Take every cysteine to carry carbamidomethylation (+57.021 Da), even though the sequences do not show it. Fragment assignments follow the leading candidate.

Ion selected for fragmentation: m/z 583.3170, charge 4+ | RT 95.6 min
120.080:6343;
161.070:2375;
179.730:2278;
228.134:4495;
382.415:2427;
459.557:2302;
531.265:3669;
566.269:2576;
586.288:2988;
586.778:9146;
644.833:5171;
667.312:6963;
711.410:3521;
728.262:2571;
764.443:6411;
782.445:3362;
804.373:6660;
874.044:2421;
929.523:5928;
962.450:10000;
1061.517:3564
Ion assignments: 667.312 y_5, 804.373 y_6, 962.450 y_8, 1061.517 y_9, 531.265 y_9(2+), 644.833 y_11(2+), 711.410 b_6, 782.445 b_7, 929.523 b_8, 586.288 y_10-H2O(2+), 586.778 y_10-NH3(2+), 764.443 b_7-H2O, 228.134 internal-VQ, 120.080 imm F
Peptide candidates: {"VLHFLTAFLVQVSAHSYQNR": "highly likely"}
Modified residues: none
Elemental formula: C108H164N30O28
Mass error: +2.5 ppm
Share of listed intensity explained: 82%
Bond coverage: 8 of 19
Order not shown by the fragments: V1-T6, V10-Q11, S13-A14, S16-R20

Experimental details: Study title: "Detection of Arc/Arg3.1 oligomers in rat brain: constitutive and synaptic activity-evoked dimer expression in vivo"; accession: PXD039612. organism=Rattus norvegicus. Enzymatic digestion was performed using trypsin. The instrument was Orbitrap Exploris 480, and the fragmentation method was HCD.